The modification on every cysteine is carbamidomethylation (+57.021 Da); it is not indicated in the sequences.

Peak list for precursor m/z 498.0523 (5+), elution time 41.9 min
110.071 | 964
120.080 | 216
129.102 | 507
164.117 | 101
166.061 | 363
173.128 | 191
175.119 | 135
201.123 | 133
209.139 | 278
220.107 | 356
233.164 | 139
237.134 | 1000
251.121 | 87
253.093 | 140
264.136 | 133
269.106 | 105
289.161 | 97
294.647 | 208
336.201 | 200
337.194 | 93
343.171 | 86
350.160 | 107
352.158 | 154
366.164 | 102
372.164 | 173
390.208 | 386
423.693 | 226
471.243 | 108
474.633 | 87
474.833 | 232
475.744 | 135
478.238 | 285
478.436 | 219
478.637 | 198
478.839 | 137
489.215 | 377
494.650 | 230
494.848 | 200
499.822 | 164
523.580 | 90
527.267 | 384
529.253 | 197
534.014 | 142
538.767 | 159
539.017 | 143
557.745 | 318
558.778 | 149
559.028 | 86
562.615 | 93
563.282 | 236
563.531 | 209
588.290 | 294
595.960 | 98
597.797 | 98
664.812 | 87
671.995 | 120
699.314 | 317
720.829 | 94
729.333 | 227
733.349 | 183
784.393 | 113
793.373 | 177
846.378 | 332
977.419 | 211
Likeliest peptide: VHVHDLTVKETIHMFGDHTNR
Chance of being right: 99%
Monoisotopic mass: 2485.2285 Da
Mass error: -1.3 ppm
From protein: WD and tetratricopeptide repeats protein 1 (WDTC1, Q8N5D0)
Residues: 116-136
Protein's organism: Homo sapiens
Precursor neutral mass: 2485.225 Da
Order taken from the database: T7-V8, T11-I12, G16-D17
Fragment annotation: 110.071 H immonium | 120.080 F immonium | 173.128 internal TV-CO | 175.119 y1 | 201.123 internal TV | 209.139 a2 | 237.134 b2 | 253.093 internal HD | 264.136 y4++ | 269.106 internal HM | 289.161 y2 | 294.647 b5++ | 336.201 b3 | 350.160 y6++ | 352.158 internal VHD | 372.164 y9+++ | 390.208 y3 | 423.693 y7++ | 478.238 y20^5 | 478.436 y20^5 13C | 478.637 y20^5 13C2 | 478.839 y20^5 13C3 | 489.215 y8++ | 494.650 precursor-NH3^5 | 494.848 precursor-NH3^5 13C | 527.267 y4 | 529.253 y13+++ | 557.745 y9++ | 588.290 b5 | 595.960 y15+++ | 664.812 y11++ | 671.995 y17+++ | 699.314 y6 | 729.333 y12++ | 793.373 y13++ | 846.378 y7 | 977.419 y8

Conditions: Sample: Homo sapiens. Digestion enzyme: trypsin. Fragmentation type: HCD.